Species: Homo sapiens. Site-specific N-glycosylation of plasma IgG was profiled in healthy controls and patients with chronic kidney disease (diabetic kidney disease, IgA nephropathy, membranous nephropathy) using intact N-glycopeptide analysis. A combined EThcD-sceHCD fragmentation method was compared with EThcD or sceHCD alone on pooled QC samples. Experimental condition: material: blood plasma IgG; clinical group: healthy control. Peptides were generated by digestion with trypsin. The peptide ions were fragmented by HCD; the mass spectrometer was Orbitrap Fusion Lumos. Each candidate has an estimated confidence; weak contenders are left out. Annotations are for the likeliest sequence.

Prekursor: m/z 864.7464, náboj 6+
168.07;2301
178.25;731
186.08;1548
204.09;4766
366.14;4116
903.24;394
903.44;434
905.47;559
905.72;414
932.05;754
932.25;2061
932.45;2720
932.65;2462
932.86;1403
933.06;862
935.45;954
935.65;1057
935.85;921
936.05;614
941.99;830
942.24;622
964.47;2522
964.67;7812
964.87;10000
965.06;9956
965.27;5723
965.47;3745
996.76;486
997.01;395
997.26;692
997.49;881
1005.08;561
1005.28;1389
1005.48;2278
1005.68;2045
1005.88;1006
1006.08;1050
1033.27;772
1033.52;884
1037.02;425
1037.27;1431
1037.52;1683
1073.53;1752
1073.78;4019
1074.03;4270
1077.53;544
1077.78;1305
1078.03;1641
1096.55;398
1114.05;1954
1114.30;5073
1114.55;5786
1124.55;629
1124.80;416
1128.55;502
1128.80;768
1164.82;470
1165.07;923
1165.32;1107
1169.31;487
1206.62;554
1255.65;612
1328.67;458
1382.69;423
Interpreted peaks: none made
Best hit: no reliable match